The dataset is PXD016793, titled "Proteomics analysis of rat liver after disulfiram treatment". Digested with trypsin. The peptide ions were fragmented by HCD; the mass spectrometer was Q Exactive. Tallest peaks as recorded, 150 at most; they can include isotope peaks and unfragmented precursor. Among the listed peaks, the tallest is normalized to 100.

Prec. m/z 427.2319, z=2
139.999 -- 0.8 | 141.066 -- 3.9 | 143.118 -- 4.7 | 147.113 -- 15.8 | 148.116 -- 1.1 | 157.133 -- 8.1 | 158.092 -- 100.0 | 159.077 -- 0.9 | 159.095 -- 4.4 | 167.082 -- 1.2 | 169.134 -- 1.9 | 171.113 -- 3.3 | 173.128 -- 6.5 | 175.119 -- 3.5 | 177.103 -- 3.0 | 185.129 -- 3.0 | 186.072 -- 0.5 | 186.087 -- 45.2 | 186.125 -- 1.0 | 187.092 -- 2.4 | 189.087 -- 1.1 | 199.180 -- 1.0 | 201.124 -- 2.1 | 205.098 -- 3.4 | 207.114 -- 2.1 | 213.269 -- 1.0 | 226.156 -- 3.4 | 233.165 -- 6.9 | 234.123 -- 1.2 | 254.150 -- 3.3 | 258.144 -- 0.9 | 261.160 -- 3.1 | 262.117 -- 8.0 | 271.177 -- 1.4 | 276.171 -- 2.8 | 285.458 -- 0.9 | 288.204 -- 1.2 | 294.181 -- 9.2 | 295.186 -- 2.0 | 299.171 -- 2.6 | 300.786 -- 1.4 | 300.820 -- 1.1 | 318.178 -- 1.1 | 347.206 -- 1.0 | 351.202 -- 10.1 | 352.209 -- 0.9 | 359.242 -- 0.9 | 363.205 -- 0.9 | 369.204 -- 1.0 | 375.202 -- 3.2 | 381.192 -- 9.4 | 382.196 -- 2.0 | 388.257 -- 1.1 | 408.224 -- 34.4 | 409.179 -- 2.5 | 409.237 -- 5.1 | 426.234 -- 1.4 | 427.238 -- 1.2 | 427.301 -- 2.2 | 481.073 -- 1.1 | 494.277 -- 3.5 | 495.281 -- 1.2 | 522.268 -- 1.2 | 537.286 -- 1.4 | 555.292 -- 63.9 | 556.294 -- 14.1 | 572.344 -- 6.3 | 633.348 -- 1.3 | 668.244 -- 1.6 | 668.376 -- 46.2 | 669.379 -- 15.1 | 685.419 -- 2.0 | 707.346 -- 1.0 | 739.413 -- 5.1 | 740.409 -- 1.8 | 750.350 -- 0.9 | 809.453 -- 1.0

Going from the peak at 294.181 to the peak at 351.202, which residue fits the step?
Taking the difference yields 57.021, in agreement with glycine (G), residue mass 57.021.

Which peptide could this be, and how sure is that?
(+57.02)-GAIFGGFK
Conf.: probable

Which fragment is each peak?
- 147.113: y1
- 294.181: y2
- 351.202: y3
- 408.224: y4
- 555.292: y5
- 668.376: y6
- 739.413: y7
- 186.087: b2
- 299.171: b3
- 707.346: b7
- 276.171: y2-H2O
- 158.092: a2
- 271.177: a3
- 157.133: AI-CO internal
- 177.103: FG-CO internal
- 185.129: AI internal
- 205.098: FG internal
- 233.165: IF-CO internal
- 261.160: IF internal
- 262.117: FGG internal
- 318.178: IFG internal
- 375.202: IFGG internal
- 148.116: y1 iso1
- 159.095: a2 iso1
- 187.092: b2 iso1
- 295.186: y2 iso1
- 556.294: y5 iso1
- 669.379: y6 iso1

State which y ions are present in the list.
y1, y2, y3, y4, y5, y6 and y7.

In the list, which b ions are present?
b2, b3 and b7.

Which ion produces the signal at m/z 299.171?
The ion b3 gives the peak at m/z 299.171; it corresponds to the first 3 residues (GAI), charge 1+.